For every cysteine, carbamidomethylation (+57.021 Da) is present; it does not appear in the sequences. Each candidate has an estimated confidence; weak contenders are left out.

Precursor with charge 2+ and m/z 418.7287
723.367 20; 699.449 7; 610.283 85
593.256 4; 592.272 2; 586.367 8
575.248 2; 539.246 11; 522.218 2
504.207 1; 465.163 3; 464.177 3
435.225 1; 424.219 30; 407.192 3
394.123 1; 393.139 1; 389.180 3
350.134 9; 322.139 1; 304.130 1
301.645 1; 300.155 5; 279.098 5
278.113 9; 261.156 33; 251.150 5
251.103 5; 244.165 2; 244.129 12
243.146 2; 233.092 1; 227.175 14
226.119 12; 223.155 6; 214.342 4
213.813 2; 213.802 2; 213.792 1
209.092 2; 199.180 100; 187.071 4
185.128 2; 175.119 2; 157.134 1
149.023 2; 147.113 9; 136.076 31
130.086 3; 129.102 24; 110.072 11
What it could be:
- LIADYNK (very high, 99%)
PTMs: none
Monoisotopic mass: 835.4440 Da
Bond coverage: 6 of 6
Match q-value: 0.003
Observed mass: 835.443 Da
Order not fixed by the main ion series: none
Fragment annotation:
  199.180 a2
  610.283 y5
  261.156 y2
  136.076 Imm-Y
  424.219 y3
  129.102 y1-H2O
  723.367 y6
  227.175 b2
  244.129 y2-NH3
  539.246 y4
  147.113 y1
  350.134 int. ADY
  278.113 int. YN
  279.098 int. DY
  300.155 int. IAD
  251.103 int. DY-CO
  187.071 int. AD
  593.256 y5-NH3
  130.086 y1-NH3
  407.192 y3-NH3
  464.177 int. ADYN
  243.146 y2-H2O
  592.272 y5-H2O
  185.128 int. IA
  522.218 y4-NH3
  393.139 int. DYN
  157.134 int. IA-CO

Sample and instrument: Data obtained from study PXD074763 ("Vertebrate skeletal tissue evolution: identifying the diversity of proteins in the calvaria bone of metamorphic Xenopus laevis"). Source species: Xenopus laevis. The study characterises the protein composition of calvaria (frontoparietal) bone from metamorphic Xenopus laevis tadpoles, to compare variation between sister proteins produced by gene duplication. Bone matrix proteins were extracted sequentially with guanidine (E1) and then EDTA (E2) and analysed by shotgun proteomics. Sample conditions: material: calvaria bone (frontoparietal); time: stage NF60 (metamorphic tadpole). Enzyme: trypsin. Measured on Q Exactive HF-X. These are deconvoluted peaks, so an ion of higher charge, the precursor included, can appear at its 1+ m/z.